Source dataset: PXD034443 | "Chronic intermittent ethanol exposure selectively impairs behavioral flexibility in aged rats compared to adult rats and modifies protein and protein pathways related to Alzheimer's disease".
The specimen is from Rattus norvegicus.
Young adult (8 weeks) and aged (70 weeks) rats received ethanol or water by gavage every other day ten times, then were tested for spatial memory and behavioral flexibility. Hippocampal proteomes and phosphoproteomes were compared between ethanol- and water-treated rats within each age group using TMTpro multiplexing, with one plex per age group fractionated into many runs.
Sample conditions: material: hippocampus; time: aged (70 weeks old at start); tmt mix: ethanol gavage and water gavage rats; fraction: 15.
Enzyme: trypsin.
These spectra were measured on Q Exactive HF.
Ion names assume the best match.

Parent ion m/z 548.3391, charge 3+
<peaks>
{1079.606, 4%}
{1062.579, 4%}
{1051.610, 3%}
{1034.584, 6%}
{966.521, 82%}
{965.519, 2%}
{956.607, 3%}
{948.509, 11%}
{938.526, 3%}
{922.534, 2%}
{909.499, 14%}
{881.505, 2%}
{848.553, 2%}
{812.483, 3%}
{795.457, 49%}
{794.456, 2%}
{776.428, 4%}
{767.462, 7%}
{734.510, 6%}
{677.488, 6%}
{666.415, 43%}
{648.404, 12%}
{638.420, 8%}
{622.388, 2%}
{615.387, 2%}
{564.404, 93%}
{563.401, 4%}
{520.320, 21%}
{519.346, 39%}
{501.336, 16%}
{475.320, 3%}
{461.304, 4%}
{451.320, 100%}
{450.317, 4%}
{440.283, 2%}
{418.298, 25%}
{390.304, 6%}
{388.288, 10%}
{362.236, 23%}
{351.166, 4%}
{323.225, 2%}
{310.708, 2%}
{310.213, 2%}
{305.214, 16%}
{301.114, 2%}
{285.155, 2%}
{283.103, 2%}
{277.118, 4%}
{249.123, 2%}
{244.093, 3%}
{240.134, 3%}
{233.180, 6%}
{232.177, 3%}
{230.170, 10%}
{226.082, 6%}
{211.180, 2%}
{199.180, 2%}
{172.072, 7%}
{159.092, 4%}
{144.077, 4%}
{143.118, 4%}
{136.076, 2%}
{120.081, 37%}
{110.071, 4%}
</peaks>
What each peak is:
y1 +K[TMTpro] 451.32
y2 +L 564.40
y3 +L 677.49
y4 +G 734.51
y5 +N 848.55
b1 +[TMTpro]-L 418.30
b2 +T 519.35
b3 +F 666.42
b4 +E 795.46
b5 +N 909.50
b6 +G 966.52
b7 +L 1079.61
b2-H2O 501.34
b3-H2O 648.40
b6-H2O 948.51
b7-NH3 1062.58
a1 390.30
a3 638.42
a4 767.46
a5 881.51
a6 938.53
a7 1051.61
internal NG-CO 144.08
internal NG 172.07
internal EN-H2O 226.08
internal EN 244.09
internal TF 249.12
internal FE 277.12
internal ENG-H2O 283.10
internal NGL 285.16
internal ENG 301.11
immonium F 120.08
tag ion 305.21
Call: [TMTpro]-LTFENGLLK[TMTpro]
Probability: 99%
Modifications: a TMTpro tag on the N-terminus and a TMTpro tag on K9
Precursor mass error: +0.2 ppm
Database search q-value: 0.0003
Source protein: Cation-independent mannose-6-phosphate receptor (Igf2r, G3V824)
Protein's organism: Rattus norvegicus
Precursor neutral mass: 1641.995 Da
Order taken from the database: none